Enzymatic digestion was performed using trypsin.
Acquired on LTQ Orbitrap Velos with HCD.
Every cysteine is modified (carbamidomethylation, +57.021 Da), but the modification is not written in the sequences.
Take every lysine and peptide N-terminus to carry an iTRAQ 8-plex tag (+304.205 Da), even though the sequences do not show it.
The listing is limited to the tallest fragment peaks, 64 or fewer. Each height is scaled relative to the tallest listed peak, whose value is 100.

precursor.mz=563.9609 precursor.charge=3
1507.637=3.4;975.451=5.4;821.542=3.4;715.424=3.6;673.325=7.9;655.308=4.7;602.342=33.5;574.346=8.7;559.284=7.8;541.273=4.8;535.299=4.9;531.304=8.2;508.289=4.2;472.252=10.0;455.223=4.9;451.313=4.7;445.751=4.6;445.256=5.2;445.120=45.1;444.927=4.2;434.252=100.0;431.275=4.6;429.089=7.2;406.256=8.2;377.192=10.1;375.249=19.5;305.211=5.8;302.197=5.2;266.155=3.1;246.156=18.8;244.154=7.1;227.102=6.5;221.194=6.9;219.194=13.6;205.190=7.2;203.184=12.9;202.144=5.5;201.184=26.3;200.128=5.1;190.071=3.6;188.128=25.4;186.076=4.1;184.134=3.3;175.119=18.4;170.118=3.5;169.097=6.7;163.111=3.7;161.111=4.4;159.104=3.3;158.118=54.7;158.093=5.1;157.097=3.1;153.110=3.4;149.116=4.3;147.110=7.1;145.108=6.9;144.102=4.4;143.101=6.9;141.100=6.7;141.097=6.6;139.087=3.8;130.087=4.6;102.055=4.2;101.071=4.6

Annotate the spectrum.
434.252 b(1)
602.342 b(3)
246.156 y(2)
175.119 y(1)
472.252 y(4)
574.346 a(3)
406.256 a(1)
531.304 b(2)
673.325 y(6)
559.284 y(5)
305.211 cleaved tag
975.451 y(9)
158.093 y(1)-NH3
455.223 y(4)-NH3
541.273 y(5)-H2O
655.308 y(6)-H2O
101.071 Imm-Q
102.055 Imm-E
715.424 b(4)

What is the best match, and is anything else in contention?
1) EPAISSQNSPEAR 0.99

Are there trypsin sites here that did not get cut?
Count: 0.